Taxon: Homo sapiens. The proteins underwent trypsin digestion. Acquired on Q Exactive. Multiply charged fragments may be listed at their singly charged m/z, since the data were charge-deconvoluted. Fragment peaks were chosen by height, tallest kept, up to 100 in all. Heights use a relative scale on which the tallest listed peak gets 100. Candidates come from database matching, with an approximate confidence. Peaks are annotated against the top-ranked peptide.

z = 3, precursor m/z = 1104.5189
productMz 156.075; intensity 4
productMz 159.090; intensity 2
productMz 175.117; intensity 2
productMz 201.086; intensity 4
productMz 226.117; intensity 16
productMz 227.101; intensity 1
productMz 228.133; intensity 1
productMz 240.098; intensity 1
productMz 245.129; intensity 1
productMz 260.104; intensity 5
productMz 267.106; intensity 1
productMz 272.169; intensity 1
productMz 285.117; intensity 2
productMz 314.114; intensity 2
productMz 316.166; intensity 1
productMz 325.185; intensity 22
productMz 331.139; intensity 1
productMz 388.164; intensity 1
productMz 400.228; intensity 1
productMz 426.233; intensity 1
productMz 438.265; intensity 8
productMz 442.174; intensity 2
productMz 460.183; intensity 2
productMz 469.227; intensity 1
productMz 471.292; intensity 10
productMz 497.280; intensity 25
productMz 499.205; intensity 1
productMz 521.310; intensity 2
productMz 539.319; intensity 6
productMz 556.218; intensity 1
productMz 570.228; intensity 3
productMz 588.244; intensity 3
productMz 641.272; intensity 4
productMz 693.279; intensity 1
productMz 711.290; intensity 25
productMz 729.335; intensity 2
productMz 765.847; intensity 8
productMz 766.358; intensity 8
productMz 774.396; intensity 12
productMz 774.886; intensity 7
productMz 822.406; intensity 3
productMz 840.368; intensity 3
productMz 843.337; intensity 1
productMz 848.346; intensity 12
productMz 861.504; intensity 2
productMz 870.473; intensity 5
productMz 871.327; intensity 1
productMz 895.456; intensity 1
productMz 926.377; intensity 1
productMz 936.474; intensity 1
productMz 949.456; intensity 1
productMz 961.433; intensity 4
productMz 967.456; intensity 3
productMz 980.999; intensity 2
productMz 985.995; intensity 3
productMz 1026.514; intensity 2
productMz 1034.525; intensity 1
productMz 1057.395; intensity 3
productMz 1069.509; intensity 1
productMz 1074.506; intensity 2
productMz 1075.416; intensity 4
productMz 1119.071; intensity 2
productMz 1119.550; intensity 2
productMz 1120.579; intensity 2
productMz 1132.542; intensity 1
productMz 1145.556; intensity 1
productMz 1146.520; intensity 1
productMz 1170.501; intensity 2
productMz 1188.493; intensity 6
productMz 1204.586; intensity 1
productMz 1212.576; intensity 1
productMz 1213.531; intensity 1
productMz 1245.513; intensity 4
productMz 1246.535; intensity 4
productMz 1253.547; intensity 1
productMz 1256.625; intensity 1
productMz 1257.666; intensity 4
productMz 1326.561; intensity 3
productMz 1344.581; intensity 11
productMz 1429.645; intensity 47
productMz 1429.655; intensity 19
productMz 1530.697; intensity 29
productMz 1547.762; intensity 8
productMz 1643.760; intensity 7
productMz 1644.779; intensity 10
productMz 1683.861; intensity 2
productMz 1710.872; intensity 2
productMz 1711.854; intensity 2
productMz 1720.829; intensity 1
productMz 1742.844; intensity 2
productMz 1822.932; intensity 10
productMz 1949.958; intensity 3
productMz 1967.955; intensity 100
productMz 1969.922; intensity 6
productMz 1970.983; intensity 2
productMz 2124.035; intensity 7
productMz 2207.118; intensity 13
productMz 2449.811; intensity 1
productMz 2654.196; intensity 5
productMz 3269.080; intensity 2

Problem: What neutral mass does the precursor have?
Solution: With 1.00728 as the proton mass, (m/z − 1.00728) × 3 = 3310.535 Da.

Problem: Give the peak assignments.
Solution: 1967.955 (y17), 1530.697 (y13), 711.290 (y6), 325.185 (internal VPQ), 1429.655 (y12), 226.117 (internal PQ), 848.346 (y7), 1344.581 (b12), 438.265 (internal PQVI), 765.847 (y13^2), 2124.035 (y19), 1643.760 (y14), 539.319 (internal PQVIT), 1188.493 (b10), 260.104 (internal MQ), 156.075 (y1), 961.433 (y8), 1075.416 (b9), 1245.513 (b11), 641.272 (b6-H2O), 201.086 (b2), 588.244 (b5), 822.406 (y14^2), 570.228 (b5-H2O), 1057.395 (b9-H2O), 1949.958 (y17-H2O), 1326.561 (b12-H2O), 460.183 (b4), 442.174 (b4-H2O), 285.117 (y2), 1074.506 (y9), 159.090 (immonium W), 1119.071 (y20^2), 314.114 (b3-H2O), 1742.844 (y15), 693.279 (y6-H2O), 499.205 (y4), 227.101 (internal PE), 871.327 (b8-H2O), 388.164 (internal MQQ), 331.139 (internal AMQ), 469.227 (internal PEEI), 228.133 (internal QV), 556.218 (internal PDVDE), 267.106 (y2-H2O)

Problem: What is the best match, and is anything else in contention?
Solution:
1. EAMQQADDWLGVPQVITPEEIIHPDVDEH, near certain, 99%

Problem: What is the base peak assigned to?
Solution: At m/z 1967.955: y17, corresponding to the last 17 residues (PQVITPEEIIHPDVDEH), charge 1+.